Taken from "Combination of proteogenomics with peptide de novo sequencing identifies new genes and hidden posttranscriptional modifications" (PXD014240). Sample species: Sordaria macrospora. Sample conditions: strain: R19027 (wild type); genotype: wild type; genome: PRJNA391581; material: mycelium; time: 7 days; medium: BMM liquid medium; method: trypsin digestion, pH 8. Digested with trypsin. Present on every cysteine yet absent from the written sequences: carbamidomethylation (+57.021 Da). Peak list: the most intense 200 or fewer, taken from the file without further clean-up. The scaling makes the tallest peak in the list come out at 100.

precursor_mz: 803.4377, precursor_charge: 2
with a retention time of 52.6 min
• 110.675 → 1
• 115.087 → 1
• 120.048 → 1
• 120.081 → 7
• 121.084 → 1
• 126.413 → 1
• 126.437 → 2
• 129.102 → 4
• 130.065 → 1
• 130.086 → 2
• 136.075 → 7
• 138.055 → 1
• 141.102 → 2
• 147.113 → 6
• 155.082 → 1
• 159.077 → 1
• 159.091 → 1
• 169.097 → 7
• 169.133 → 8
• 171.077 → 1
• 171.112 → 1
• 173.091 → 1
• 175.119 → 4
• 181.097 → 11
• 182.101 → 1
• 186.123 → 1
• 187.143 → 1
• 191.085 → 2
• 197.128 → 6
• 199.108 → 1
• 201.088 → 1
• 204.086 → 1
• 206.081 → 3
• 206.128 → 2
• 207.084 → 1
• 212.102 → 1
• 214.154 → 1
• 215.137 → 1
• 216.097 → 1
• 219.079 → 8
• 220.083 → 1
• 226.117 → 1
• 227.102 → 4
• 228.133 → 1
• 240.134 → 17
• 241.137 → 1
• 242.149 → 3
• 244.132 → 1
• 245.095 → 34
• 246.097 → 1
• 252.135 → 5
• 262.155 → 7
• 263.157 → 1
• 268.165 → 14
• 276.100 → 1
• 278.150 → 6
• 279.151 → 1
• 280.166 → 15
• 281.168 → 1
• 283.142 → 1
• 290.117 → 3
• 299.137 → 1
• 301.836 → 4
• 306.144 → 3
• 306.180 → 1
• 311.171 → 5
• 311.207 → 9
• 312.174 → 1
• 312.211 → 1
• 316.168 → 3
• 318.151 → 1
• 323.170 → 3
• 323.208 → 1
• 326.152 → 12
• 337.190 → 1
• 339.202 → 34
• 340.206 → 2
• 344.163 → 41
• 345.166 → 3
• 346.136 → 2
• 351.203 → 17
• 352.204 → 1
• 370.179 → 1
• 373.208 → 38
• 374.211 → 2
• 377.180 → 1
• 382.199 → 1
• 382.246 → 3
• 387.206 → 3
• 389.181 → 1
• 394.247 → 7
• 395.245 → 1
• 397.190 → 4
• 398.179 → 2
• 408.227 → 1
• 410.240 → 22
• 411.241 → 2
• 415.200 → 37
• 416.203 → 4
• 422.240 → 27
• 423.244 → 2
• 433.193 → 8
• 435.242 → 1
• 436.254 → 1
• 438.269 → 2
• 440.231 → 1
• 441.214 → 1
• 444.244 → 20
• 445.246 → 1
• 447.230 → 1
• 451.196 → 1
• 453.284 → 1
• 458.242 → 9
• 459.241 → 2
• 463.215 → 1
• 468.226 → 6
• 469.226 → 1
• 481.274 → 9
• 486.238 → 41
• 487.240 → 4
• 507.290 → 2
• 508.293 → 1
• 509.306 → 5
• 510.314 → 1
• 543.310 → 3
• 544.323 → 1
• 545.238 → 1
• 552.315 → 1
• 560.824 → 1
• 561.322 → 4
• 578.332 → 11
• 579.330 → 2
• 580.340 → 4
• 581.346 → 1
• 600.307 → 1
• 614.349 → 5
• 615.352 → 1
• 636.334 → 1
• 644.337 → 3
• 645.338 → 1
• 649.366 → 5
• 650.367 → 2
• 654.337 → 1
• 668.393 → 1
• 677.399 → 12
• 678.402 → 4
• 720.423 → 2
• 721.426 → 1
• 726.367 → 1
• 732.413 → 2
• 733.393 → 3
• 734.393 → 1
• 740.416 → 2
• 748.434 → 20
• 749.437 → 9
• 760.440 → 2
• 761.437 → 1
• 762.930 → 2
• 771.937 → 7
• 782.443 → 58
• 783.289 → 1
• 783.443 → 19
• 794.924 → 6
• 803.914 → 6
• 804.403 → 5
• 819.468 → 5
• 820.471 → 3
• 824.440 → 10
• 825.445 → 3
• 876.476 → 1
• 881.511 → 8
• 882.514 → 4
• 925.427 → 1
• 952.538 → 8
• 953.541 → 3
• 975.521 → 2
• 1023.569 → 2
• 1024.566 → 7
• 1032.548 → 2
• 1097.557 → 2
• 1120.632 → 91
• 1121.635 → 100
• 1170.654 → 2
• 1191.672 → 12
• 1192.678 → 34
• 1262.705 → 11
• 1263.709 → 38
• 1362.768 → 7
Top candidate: M(+15.99)PVAAPAAVPAAVAPEK (very high)
Mods: oxidation on M1
Formula: C72H120N18O21S
Precursor mass error: +0.8 ppm
Explained intensity: 69%
Backbone bonds with an ion: 13 of 16
Source protein: PH domain-containing protein (SMACR_06313, A0A8S9A2Y7)
Location: 493-509
Taxon: Sordaria macrospora
Fragment assignments: 120.05 a1, 129.10 y1-H2O, 130.09 y1-NH3, 141.10 internal AP-CO, 147.11 y1, 169.10 internal AP, 169.13 internal PV-CO, 171.11 internal VA, 181.10 b2-CH4SO, 182.10 b2-CH4SO iso1, 197.13 internal PV, 199.11 internal PE-CO, 227.10 internal PE, 240.13 internal AAP, 241.14 internal AAP iso1, 242.15 internal VAA, 245.10 b2, 246.10 b2 iso1, 268.17 internal PVA, 280.17 b3-CH4SO, 281.17 b3-CH4SO iso1, 311.17 internal AAPA, 312.17 internal AAPA iso1, 316.17 a3, 326.15 b3-H2O, 339.20 internal PVAA, 340.21 internal PVAA iso1, 344.16 b3, 345.17 b3 iso1, 351.20 b4-CH4SO, 352.20 b4-CH4SO iso1, 373.21 y3, 374.21 y3 iso1, 387.21 a4, 397.19 b4-H2O, 410.24 internal PAAVA, 411.24 internal PAAVA iso1, 415.20 b4, 416.20 b4 iso1, 422.24 b5-CH4SO, 423.24 b5-CH4SO iso1, 436.25 internal PVAAP, 444.24 y4, 445.25 y4 iso1, 458.24 a5, 459.24 a5 iso1, 468.23 b5-H2O, 469.23 b5-H2O iso1, 486.24 b5, 487.24 b5 iso1, 507.29 internal PVAAPA, 508.29 internal PVAAPA iso1, 543.31 y5, 552.32 y12-NH3 2+, 560.82 y12 2+, 614.35 y6, 615.35 y6 iso1, 654.34 b7, 782.44 y8, 783.44 y8 iso1, 794.92 prec-NH3 2+, 824.44 b9, 825.45 b9 iso1, 881.51 y9, 882.51 y9 iso1, 952.54 y10, 953.54 y10 iso1, 1023.57 y11, 1120.63 y12, 1121.64 y12 iso1, 1191.67 y13, 1262.71 y14